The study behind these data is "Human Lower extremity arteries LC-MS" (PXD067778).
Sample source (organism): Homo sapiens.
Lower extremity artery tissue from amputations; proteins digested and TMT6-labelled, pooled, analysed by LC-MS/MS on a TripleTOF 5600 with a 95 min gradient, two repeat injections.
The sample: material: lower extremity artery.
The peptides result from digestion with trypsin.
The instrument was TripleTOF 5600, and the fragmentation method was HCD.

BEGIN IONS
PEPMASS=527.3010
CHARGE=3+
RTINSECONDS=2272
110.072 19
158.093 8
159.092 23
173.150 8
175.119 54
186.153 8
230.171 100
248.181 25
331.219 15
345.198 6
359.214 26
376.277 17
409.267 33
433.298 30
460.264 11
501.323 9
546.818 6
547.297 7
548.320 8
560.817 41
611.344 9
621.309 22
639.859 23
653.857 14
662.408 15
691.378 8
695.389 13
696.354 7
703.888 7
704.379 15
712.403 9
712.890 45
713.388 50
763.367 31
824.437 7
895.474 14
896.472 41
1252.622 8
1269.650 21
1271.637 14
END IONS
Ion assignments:
ion	m/z
intact tag	230.171
y1	175.119
b6^2	560.817
y4^2	409.267
b5	763.367
b1	359.214
imm W	159.092
a1	331.219
b7^2	653.857
b2	460.264
y8^2	611.344
y1-NH3	158.093
b3	547.297
Candidate sequences:
1) [TMT6plex]-ETSTDK[TMT6plex]WVR, probability 0.99
Modifications: a TMT 6/10/11-plex tag on the N-terminus and a TMT 6/10/11-plex tag on K6; Theoretical neutral mass: 1578.8772 Da; Precursor mass error: +2.5 ppm; Explained intensity: 45%; Cleavages seen: 7 of 8; Species: Homo sapiens; Stretches of unproven order: T4-D5